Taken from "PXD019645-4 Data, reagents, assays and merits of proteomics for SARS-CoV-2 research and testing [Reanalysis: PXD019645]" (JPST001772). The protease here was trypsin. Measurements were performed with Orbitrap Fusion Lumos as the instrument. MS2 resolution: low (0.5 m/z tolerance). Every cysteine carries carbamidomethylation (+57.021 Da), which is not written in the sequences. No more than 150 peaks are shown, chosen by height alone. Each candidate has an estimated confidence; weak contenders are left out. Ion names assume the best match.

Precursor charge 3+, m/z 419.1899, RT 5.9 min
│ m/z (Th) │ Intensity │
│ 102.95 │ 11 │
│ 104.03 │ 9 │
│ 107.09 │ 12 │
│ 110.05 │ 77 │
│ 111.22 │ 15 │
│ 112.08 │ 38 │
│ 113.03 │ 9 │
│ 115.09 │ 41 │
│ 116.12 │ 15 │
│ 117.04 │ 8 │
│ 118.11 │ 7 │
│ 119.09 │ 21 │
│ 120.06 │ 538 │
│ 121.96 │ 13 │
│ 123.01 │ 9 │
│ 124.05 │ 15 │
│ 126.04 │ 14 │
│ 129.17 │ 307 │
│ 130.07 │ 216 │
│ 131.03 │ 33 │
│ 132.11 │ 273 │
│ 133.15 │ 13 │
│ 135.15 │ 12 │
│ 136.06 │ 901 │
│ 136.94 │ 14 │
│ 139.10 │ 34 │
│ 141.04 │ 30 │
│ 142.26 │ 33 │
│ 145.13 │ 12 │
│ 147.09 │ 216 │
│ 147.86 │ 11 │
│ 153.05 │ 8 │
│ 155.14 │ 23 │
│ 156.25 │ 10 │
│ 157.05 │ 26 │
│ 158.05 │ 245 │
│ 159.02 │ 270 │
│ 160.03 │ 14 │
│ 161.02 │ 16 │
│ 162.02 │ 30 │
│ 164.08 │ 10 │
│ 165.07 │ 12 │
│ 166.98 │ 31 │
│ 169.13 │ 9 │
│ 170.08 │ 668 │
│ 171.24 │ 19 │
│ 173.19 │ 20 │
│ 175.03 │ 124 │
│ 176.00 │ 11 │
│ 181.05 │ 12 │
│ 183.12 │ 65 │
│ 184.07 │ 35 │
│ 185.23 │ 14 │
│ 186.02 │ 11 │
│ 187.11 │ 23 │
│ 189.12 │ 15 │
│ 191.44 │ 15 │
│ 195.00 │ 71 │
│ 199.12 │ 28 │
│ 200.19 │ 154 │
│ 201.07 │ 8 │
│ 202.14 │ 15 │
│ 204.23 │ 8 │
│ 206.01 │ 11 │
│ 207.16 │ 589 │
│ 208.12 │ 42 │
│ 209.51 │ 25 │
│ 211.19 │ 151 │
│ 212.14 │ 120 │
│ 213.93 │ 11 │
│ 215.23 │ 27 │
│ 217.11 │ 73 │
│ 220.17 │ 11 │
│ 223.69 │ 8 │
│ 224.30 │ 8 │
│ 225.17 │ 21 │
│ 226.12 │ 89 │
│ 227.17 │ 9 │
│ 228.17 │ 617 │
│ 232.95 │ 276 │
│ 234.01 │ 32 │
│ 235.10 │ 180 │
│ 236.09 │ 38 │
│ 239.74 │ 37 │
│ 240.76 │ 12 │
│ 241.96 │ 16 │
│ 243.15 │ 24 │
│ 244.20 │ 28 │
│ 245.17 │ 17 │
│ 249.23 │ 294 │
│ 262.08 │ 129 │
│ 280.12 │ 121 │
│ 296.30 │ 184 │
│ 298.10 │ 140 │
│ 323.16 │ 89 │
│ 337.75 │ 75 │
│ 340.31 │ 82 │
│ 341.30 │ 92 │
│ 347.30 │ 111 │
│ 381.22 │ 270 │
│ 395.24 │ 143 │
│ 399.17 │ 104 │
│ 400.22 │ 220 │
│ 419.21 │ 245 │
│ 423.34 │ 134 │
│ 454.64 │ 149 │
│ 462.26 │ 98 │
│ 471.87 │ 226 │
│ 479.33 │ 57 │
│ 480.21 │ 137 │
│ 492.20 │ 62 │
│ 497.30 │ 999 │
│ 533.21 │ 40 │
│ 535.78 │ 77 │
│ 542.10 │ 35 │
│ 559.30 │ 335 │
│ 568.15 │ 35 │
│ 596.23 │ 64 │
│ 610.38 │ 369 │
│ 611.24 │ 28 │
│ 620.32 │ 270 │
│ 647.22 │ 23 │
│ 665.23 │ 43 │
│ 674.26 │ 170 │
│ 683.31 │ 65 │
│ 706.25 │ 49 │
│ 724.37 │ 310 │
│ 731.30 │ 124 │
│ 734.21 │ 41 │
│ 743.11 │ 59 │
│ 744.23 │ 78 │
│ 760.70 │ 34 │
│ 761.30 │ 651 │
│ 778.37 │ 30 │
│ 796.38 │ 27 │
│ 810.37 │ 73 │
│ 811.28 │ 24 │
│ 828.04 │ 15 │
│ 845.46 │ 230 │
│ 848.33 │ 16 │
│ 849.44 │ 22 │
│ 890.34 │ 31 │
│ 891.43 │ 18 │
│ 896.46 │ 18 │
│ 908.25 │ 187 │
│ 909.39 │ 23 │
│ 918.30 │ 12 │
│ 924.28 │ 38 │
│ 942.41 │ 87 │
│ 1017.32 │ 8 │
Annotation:
175.03 → y1 +R
262.08 → y2 +S
399.17 → y3 +H
200.19 → y3^2
559.30 → y4 +C
280.12 → y4^2
674.26 → y5 +D
337.75 → y5^2
761.30 → y6 +S
908.25 → y7 +F
454.64 → y7^2
235.10 → b2 +AY
158.05 → y1-NH3
244.20 → y2-H2O
217.11 → b2-H2O
340.31 → b6-H2O^2
207.16 → a2
381.22 → y6^2 or y3-H2O
110.05 → imm. H
120.06 → imm. F
136.06 → imm. Y
909.39 → y7 iso1
Best candidate: AYIFSDCHSR (0.99)
Formula: C54H78N16O17S
Matched intensity: 34%
Order not fixed by the main ion series: A1-Y2